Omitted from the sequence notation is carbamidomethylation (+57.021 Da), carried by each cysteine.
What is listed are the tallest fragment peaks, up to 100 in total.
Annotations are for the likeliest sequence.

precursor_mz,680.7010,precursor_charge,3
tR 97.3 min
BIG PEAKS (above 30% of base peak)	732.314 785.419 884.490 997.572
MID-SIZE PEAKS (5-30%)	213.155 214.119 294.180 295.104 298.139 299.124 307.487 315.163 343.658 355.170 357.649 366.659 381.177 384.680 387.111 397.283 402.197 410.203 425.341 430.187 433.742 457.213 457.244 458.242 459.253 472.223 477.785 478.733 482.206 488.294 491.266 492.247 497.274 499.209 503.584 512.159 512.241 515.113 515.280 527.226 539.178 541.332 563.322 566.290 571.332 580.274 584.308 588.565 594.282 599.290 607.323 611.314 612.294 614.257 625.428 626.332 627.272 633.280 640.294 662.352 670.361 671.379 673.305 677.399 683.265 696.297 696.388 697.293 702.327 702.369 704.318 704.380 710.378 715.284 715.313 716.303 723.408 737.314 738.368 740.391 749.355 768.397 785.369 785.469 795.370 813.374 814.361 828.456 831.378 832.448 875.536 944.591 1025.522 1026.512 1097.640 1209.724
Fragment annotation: 294.180 is y2 +FK, 457.244 is y3 +Y, 671.379 is y5 +TI, 785.419 is y6 +N, 884.490 is y7 +V, 997.572 is y8 +L, 1209.724 is y10 +LV, 430.187 is b4, 732.314 is b7 +SNT, 831.378 is b8 +V, 768.397 is y6-NH3, 433.742 is y7-H2O²⁺, 298.139 is b3-H2O, 499.209 is b5-H2O, 715.284 is b7-NH3, 813.374 is b8-H2O, 814.361 is b8-NH3, 1025.522 is b10-H2O, 1026.512 is b10-NH3, 402.197 is a4, 704.318 is a7, 492.247 is NTIY internal
Best match: DSLNSNTVLVLVNTIYFK (near certain, 99%)
Modifications: none
Calculated mass: 2039.0939 Da
Bonds covered: 9 of 17
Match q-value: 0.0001
Neutral mass: 2039.081 Da

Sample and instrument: Digestion was done with trypsin. Spectra were acquired on timsTOF Pro.